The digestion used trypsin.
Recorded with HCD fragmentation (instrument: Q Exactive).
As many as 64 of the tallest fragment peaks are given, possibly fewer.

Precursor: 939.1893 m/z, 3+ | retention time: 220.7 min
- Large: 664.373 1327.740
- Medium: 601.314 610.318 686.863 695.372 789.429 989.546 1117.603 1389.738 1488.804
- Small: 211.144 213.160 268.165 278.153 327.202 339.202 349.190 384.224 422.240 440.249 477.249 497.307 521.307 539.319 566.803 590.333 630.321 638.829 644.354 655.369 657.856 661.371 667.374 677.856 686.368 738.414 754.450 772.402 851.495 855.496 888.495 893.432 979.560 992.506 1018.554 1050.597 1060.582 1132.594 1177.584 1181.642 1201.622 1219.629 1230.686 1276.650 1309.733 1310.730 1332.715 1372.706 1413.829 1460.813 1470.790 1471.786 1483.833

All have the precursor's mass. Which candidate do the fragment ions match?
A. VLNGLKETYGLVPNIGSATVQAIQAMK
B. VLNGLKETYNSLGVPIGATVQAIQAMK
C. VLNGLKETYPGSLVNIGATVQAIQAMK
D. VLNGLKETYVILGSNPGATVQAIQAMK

Answer: B (VLNGLKETYNSLGVPIGATVQAIQAMK).

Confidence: fairly confident, 90%
Fragment matches:
ion	m/z
internal PI	211.144
b2	213.160
internal PIG	268.165
y2	278.153
b3	327.202
internal PIGA	339.202
y3	349.190
b4	384.224
internal PIGAT	440.249
y4	477.249
b5	497.307
internal PIGATV	539.319
b10^2+	566.803
y5	590.333
b11-H2O^2+	601.314
b11^2+	610.318
y13-H2O^2+	655.369
b12-H2O^2+	657.856
y6	661.371
y13^2+	664.373
b13-H2O^2+	686.368
b13-NH3^2+	686.863
b13^2+	695.372
b7	754.450
y7-NH3	772.402
y7	789.429
b8	855.496
y8	888.495
y9	989.546
b9	1018.554
y10	1060.582
y11	1117.603
b10	1132.594
b11-H2O	1201.622
b11	1219.629
y12	1230.686
y13-H2O	1309.733
y13-H2O 13C	1310.730
y13	1327.740
b12	1332.715
b13-NH3	1372.706
b13	1389.738
a14	1460.813
b14-H2O	1470.790
b14-NH3	1471.786
y15	1483.833
b14	1488.804